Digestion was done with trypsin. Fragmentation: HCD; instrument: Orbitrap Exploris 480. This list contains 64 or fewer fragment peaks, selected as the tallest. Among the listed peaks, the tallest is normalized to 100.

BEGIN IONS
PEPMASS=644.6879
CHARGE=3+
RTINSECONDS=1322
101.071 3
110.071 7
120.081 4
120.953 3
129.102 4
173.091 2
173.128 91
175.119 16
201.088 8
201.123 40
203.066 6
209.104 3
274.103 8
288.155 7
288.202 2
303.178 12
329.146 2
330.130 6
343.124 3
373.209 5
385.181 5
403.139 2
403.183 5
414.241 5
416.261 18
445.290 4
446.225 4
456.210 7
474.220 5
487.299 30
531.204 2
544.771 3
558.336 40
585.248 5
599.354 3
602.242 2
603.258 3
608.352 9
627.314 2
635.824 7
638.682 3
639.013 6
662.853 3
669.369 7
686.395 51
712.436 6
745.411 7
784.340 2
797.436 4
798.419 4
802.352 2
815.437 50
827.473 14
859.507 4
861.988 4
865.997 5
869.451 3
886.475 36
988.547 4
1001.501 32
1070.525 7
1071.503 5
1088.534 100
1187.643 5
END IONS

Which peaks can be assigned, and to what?
175.12 -> y1, 608.35 -> y5, 745.41 -> y6, 110.07 -> Imm-H, 712.44 -> b6, 639.01 -> precursor-NH3 3+, 373.21 -> y6 2+, 1187.64 -> b10, 988.55 -> b8, 120.08 -> Imm-F, 445.29 -> y4, 859.51 -> b7, 101.07 -> Imm-Q, 662.85 -> b11 2+, 599.35 -> b5, 638.68 -> precursor-H2O 3+

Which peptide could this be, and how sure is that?
LRESILFEQAHYAAKR, probability 0.99
Looks chimeric with: SLSDAEQAALQR, charge 2, m/z 644.83; its peaks: 201.12 -> b2, 288.16 -> b3, 303.18 -> y2, 403.18 -> b4, 416.26 -> y3, 474.22 -> b5, 487.30 -> y4, 558.34 -> y5, 603.26 -> b6, 686.40 -> y6, 815.44 -> y7, 886.48 -> y8, 1001.50 -> y9, 1088.53 -> y10